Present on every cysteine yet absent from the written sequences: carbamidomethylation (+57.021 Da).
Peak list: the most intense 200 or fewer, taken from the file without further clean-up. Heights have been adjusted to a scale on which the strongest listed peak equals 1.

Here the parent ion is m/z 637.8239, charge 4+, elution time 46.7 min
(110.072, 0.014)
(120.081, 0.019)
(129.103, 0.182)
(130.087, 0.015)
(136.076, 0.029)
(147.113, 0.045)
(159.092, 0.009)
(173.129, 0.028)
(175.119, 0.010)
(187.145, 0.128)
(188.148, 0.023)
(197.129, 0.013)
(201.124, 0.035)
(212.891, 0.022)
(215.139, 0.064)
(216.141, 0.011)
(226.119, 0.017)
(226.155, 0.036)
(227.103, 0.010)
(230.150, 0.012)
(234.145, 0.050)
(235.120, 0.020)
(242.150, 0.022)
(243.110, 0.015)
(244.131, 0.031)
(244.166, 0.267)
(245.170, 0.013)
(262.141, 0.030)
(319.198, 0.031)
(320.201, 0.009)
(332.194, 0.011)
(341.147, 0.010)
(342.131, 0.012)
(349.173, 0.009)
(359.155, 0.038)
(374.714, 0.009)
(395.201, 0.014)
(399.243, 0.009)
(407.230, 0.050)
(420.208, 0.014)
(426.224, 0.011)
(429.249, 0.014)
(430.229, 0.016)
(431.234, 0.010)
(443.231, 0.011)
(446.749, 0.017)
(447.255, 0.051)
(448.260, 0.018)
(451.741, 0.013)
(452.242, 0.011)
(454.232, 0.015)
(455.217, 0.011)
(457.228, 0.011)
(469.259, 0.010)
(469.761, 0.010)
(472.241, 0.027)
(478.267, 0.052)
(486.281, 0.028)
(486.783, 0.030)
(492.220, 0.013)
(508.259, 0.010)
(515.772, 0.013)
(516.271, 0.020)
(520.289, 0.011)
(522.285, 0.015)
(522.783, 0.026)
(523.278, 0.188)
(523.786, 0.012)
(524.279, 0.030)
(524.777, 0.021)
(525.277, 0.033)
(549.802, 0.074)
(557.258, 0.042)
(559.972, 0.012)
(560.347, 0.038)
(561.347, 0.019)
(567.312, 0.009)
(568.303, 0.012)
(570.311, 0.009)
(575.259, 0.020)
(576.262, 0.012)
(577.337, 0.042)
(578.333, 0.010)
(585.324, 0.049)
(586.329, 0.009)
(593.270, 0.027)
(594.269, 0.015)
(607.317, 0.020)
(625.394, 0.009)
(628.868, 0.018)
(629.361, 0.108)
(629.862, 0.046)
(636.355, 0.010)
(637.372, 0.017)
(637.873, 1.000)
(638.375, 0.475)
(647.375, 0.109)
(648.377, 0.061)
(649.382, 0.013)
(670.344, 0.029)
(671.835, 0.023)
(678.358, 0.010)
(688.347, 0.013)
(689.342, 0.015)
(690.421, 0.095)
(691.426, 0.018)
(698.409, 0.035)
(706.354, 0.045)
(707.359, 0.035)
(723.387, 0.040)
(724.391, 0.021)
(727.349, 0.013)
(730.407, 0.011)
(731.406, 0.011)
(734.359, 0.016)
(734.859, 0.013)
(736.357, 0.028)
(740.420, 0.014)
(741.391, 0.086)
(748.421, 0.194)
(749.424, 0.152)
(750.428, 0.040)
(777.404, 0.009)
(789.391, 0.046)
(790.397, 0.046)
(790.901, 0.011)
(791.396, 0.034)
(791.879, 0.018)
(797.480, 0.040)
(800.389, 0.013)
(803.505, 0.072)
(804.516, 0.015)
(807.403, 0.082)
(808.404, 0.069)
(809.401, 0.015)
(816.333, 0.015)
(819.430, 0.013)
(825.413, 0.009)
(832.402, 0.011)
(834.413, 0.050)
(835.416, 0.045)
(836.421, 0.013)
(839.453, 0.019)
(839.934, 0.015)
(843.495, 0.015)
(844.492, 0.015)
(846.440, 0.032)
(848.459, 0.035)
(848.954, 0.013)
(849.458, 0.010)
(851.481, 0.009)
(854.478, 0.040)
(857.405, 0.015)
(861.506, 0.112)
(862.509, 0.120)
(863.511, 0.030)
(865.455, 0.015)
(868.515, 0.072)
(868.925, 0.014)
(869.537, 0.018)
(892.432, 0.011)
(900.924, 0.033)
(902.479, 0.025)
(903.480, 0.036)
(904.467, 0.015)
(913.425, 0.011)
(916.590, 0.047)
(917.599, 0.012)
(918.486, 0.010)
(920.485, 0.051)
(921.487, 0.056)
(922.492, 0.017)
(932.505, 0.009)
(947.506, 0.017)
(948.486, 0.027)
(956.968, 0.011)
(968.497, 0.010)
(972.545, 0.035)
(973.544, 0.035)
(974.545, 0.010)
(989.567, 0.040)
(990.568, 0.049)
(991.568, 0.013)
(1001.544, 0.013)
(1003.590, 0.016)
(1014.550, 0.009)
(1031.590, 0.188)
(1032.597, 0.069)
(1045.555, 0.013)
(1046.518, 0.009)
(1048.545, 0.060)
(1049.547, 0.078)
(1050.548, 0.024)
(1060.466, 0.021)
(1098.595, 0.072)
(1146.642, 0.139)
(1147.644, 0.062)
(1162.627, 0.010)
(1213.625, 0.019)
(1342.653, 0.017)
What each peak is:
ion	m/z
Imm-H	110.072
Imm-W	159.092
y1+	175.119
b2+	230.150
y4++	262.141
y3+	426.224
y4+	523.278
y4+ M+1	524.279
y6-NH3+	706.354
y6-NH3+ M+1	707.359
y6+	723.387
y6+ M+1	724.391
b12++	734.359
b12++ M+1	734.859
y7-NH3+	777.404
b14-H2O++	825.413
b14++	834.413
b15-H2O++	868.925
b17++	956.968
y9+	968.497
b8+	1046.518
y11-H2O+	1162.627
Best candidate: TKEVEWICGHQVLSSASLPNHR
Certainty: 60%
Neutral mass: 2547.266 Da
Further peaks fit a co-eluting peptide: TLPHAGETLQLTSIQTAK [z=3] - y1+ 147.113, b2+ 215.139, y3+ 319.198, y4+ 447.255, b5+ 520.289, y6+ 647.375, y7+ 748.421, b8+ 807.403, y8+ 861.506, b9+ 920.485, y9+ 989.567, b10+ 1048.545

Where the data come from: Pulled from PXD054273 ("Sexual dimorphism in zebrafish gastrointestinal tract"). Sample species: Danio rerio. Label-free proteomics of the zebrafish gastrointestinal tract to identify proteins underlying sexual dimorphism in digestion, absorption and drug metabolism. Conditions of this sample: material: gastrointestinal tract. Protein digestion was performed with trypsin. The peptide ions were fragmented by HCD; the mass spectrometer was Q Exactive HF.